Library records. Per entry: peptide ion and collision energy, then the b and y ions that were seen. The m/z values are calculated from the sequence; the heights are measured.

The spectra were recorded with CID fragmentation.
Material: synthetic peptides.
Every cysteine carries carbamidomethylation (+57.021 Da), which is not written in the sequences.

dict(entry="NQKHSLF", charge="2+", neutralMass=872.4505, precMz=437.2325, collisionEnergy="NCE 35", mz=np.array([166.086,243.109,279.170,298.151,354.693,371.204,380.211,503.261,595.295,631.356,708.379]), height=np.array([41.19,23.54,11.77,5.88,100.00,23.54,23.54,11.77,23.54,58.84,23.54]), assignment=["y1","b2","y2","b5 2+","b6 2+","b3","y6 2+","y4","b5","y5","b6"])

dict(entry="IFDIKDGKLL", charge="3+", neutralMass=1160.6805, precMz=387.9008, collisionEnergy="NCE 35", mz=np.array([187.144,245.186,261.160,309.186,337.216,376.187,393.758,451.271,515.800,524.805,545.329]), height=np.array([3.78,1.89,9.44,1.89,5.66,37.74,13.21,54.74,3.78,100.00,13.21]), assignment=["y3 2+","y2","b2","b5 2+","y6 2+","b3","y7 2+","y8 2+","b9 2+","y9 2+","y5"])

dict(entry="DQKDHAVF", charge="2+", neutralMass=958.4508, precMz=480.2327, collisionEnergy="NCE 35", mz=np.array([166.086,244.093,265.155,294.642,312.640,336.192,348.159,358.690,372.188,397.693,422.719,473.251,588.278,624.274,695.311,716.373,794.379]), height=np.array([11.00,12.00,9.00,2.00,2.00,2.00,23.00,3.00,2.00,100.00,26.00,2.00,5.00,4.00,17.00,9.00,11.00]), assignment=["y1","b2","y2","y5 2+","b5 2+","y3","b6 2+","y6 2+","b3","b7 2+","y7 2+","y4","y5","b5","b6","y6","b7"])

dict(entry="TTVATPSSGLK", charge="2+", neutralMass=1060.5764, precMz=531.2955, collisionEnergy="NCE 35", mz=np.array([203.103,302.171,317.218,345.195,373.208,430.248,474.256,480.772,491.282,588.335,689.383,760.420,859.488,915.478]), height=np.array([27.00,11.00,1.00,5.00,26.00,23.00,21.00,3.00,2.00,66.99,66.99,100.00,96.00,6.00]), assignment=["b2","b3","y3","y7 2+","b4","y9 2+","b5","y10 2+","y5","y6","y7","y8","y9","b10"])

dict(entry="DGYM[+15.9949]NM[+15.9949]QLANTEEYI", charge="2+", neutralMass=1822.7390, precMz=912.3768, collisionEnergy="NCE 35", mz=np.array([295.165,424.208,483.154,553.250,597.197,654.298,744.233,768.341,839.378,872.291,952.462,985.375,1056.412,1080.521,1170.455,1227.556,1271.503,1341.599,1400.546,1529.588]), height=np.array([14.81,14.81,11.11,14.81,11.11,22.23,11.11,48.15,77.75,40.72,33.32,77.75,100.00,22.23,48.15,7.41,18.51,7.41,22.23,48.15]), assignment=["y2","y3","b4","y4","b5","y5","b6","y6","y7","b7","y8","b8","b9","y9","b10","y10","b11","y11","b12","b13"])

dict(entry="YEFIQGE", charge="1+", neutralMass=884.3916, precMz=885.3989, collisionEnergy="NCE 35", mz=np.array([293.113,333.140,440.182,446.225,553.266,593.293,681.324,738.346]), height=np.array([16.00,24.00,56.98,17.00,49.00,31.01,100.00,39.99]), assignment=["b2","y3","b3","y4","b4","y5","b5","b6"])